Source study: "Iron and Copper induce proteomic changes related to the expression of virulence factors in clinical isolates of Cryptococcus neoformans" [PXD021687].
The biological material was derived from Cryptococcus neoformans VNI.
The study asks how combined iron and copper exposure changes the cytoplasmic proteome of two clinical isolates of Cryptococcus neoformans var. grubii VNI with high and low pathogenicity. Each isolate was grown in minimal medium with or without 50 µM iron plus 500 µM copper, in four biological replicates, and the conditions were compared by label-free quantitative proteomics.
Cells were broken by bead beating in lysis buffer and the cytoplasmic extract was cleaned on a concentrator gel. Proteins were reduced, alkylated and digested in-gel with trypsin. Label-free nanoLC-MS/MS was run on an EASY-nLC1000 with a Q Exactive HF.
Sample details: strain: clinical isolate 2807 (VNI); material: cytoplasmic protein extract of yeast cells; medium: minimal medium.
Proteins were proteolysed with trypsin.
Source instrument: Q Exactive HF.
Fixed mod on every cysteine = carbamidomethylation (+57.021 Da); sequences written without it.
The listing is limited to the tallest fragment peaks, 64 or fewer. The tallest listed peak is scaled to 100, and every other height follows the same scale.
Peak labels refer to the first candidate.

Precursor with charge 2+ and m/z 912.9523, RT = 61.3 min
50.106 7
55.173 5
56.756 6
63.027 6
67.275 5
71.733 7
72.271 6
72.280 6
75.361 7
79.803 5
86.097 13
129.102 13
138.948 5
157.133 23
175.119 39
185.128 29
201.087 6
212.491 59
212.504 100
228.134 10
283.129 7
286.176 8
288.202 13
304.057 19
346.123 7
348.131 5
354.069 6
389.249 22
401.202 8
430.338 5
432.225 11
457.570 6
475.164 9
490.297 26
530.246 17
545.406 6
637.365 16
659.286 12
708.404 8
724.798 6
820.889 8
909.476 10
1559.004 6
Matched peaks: 175.12 is y1 +R, 288.20 is y2 +L, 389.25 is y3 +T, 490.30 is y4 +T, 637.37 is y5 +F, 708.40 is y6 +A, 909.48 is y8 +SN, 820.89 is y14++, 185.13 is b2 +AI, 286.18 is b3 +T, 401.20 is b4 +D, 530.25 is b5 +E, 659.29 is b6 +E, 157.13 is a2, 346.12 is TDE internal, 475.16 is TDEE internal, 86.10 is immonium L/I
Plausible peptides:
1. AITDEEKESNAFTTLR 0.99
Mods: none; Monoisotopic mass: 1823.8901 Da; Error: -0.0 ppm; Explained intensity: 45%; Bonds covered: 12 of 15; Protein: Large subunit ribosomal protein L13e (CNAG_06095, J9W2G5); Taxon: Cryptococcus neoformans; Order not shown by the fragments: A1-I2, K7-E8, S9-N10